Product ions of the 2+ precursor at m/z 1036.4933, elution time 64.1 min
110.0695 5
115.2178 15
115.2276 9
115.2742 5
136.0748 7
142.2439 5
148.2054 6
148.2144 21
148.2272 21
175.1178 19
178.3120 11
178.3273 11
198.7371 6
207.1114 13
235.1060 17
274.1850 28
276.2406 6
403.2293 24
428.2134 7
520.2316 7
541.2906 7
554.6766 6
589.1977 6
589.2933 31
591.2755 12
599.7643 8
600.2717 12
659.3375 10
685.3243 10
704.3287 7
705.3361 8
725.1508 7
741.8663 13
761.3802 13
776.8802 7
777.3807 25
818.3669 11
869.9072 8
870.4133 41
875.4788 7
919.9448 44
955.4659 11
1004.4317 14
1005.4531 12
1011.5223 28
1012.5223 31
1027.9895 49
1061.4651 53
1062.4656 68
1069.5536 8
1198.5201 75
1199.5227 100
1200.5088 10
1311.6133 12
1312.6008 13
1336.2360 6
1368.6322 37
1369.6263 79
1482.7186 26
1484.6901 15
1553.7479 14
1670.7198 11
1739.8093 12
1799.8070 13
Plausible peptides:
  YAVGEALGIHGWNDADEVR	confident
Molecular formula: C91H134N26O30; Matched intensity: 56%; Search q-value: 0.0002; Residues whose order the peaks leave open: Y1-A2, G4-E5, A15-D16
Assigned peaks: y10 iso1 (1199.5227), y10 (1198.5201), y9 iso1 (1062.4656), y9 (1061.4651), precursor-17(2+) (1027.9895), y12 (1368.6322), y5 (589.2933), b10 iso1 (1012.5223), b10 (1011.5223), y2 (274.1850), y3 (403.2293), y1 (175.1178), b2 (235.1060), y8 (1004.4317), a2 (207.1114), b8 (761.3802), y10(2+) iso1 (600.2717), b6 (591.2755), y11 (1311.6133), y7 (818.3669), y10(2+) (599.7643), y16(2+) (869.9072), y6 (704.3287), y14(2+) (776.8802), b5 (520.2316), imm. Y (136.0748), imm. H (110.0695)

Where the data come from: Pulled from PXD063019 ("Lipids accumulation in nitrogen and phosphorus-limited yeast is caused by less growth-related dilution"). The study covers Yarrowia lipolytica and Rhodotorula toruloides. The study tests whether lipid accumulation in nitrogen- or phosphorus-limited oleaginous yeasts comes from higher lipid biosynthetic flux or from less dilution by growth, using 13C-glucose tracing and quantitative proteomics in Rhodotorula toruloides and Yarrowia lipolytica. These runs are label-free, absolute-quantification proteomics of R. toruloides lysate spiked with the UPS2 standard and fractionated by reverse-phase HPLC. Sample details: strain: IFO0880; material: cells; method: label-free data-dependent acquisition, Orbitrap Fusion Lumos. Proteins were digested with trypsin. The technique used to fragment the peptides was HCD.